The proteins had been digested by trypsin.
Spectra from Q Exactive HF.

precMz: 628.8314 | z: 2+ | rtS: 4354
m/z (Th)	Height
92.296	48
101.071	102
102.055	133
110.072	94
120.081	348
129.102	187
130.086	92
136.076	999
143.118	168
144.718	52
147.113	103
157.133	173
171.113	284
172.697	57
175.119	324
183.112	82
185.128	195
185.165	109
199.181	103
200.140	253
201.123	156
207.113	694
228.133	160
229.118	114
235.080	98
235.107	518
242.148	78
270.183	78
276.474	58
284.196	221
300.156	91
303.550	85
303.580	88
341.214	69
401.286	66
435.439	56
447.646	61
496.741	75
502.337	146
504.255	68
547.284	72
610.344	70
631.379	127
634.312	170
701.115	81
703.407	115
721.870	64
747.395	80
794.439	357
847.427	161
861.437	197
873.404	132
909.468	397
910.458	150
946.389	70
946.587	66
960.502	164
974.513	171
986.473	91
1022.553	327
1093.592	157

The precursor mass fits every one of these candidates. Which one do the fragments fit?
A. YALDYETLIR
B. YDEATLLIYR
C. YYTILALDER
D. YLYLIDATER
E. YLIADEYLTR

The answer is A. Looking at matched b and y ions, we get 9 for A, 2 for B, 2 for C, 2 for D and 2 for E.

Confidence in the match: near certain, 99%
Ions assigned: 136.08: imm(Y), 207.11: a2, 235.11: b2, 909.47: y7, 794.44: y6, 1022.55: y8, 175.12: y1, 185.13: internal AL, 157.13: internal AL-CO, 1093.59: y9, 201.12: internal LD-CO, 502.34: y4, 102.06: imm(E), 631.38: y5, 229.12: internal LD, 300.16: internal ALD, 401.29: y3